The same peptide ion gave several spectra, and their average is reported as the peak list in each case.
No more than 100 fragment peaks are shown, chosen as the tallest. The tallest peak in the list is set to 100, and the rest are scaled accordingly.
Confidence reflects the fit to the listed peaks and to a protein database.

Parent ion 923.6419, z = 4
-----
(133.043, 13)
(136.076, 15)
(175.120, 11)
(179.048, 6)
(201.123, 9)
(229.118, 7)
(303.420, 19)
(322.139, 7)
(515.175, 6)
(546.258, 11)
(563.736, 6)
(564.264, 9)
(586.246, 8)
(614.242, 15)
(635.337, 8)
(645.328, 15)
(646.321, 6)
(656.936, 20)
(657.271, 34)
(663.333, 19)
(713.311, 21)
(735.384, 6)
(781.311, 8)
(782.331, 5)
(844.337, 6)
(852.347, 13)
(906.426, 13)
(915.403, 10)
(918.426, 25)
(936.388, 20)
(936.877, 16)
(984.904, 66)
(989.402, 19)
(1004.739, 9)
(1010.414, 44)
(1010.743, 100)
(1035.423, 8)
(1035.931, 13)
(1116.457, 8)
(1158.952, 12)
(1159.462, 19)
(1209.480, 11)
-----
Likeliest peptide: VEGTYLPPC[+57.0215]C[+57.0215]VVSC[+57.0215]TPPSC[+57.0215]C[+57.0215]QLHHAQASC[+57.0215]C[+57.0215]R - very likely
Molecular formula: C149H235N47O49S7 | Theoretical neutral mass: 3690.5387 Da | Explained intensity: 80% | Bonds covered: 12 of 30
Marked peaks:
y_25^3+ isotope	1010.74
y_16^2+	984.90
y_25^3+	1010.41
y_16^3+ isotope	657.27
int. PPC[+57.0215]C[+57.0215]VV	713.31
y_15^2+	936.39
y_16^3+	656.94
y_19^2+ isotope	1159.46
y_8	989.40
b_6	663.33
y_15^2+ isotope	936.88
int. PPC[+57.0215]C[+57.0215]V	614.24
imm(Y)	136.08
b_6-H2O	645.33
imm(C(cam))	133.04
y_7	852.35
y_17^2+ isotope	1035.93
y_19^2+	1158.95
y_1	175.12
a_2	201.12
y_6	781.31
a_6	635.34
y_17^2+	1035.42
int. GTY	322.14
b_2	229.12
b_6-H2O isotope	646.32
int. PPC[+57.0215]C[+57.0215]	515.18
y_13^2+	844.34
y_9^2+	563.74

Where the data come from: The material is from Escherichia coli. Fragmented by HCD.